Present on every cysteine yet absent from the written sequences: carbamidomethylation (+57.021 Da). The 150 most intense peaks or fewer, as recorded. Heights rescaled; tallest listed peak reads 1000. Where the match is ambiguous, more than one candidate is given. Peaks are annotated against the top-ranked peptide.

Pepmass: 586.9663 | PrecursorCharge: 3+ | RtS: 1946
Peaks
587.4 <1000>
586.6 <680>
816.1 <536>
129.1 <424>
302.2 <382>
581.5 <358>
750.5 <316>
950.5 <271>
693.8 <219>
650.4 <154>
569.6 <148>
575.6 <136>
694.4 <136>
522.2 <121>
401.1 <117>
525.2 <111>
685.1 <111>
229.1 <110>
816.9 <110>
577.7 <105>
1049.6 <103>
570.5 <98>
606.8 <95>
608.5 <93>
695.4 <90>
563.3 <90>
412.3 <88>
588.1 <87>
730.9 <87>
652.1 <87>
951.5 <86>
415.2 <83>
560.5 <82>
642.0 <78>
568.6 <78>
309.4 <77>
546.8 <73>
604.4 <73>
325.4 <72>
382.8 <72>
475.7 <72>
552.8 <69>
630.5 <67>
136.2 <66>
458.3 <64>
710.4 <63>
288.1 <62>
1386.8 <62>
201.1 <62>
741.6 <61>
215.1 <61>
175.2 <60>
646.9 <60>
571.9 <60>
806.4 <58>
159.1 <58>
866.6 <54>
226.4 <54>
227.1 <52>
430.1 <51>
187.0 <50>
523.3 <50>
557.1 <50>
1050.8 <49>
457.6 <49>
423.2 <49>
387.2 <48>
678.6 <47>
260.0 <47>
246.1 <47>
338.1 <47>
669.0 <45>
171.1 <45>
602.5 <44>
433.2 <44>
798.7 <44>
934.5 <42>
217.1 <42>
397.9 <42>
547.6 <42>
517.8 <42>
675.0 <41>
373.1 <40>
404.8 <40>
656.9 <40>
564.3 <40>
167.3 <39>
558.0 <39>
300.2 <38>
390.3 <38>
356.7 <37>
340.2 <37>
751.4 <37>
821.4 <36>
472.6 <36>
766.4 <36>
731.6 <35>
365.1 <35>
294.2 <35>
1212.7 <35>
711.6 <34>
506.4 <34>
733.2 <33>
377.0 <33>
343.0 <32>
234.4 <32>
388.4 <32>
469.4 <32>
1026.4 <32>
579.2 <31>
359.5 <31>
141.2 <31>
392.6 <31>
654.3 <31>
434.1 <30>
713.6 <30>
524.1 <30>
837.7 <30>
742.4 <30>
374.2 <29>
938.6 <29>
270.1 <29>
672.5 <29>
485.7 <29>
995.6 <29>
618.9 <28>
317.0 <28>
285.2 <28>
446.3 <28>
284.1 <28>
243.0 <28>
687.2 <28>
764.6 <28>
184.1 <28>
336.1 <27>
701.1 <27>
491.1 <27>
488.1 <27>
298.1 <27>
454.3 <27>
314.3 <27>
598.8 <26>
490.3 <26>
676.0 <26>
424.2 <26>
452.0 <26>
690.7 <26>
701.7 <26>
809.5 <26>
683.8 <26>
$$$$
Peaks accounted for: imm. Y = 136.2, y1 = 175.2, y2-NH3 = 229.1, y2 = 246.1, b2 = 260.0, b3 = 373.1, y6++ = 382.8, y8++ = 475.7, y4 = 522.2, y4 iso1 = 523.3, y9++ = 525.2, y10++ = 606.8, y5 or y11++ = 650.4, b12++ = 683.8, y12++ = 693.8, b6 = 710.4, b6 iso1 = 711.6, y13++ = 750.5, b7 = 809.5, y14++ = 816.1, b8 = 866.6, y8 = 950.5, y8 iso1 = 951.5, b9 = 995.6, y9 = 1049.6, y9 iso1 = 1050.8, y10 = 1212.7, y12 = 1386.8
Best hit: KMISSYVGENKEFAR
Match confidence: 0.99
Calculated mass: 1757.8771 Da
Error: +0.0 ppm
Intensity explained: 25%
Bond coverage: 12 of 14
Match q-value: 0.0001
Precursor neutral mass: 1757.877 Da
Order not shown by the fragments: N10-K11

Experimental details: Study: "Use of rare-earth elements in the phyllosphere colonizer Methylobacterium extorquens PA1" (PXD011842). The material is from Methylorubrum extorquens PA1. Sample details: strain: PA1; material: bacterial cells; setting: in planta (Arabidopsis thaliana phyllosphere). Cleavage enzyme: trypsin. Instrument: Orbitrap Fusion (fragmentation by HCD). Fragment m/z values are accurate only to about 0.5.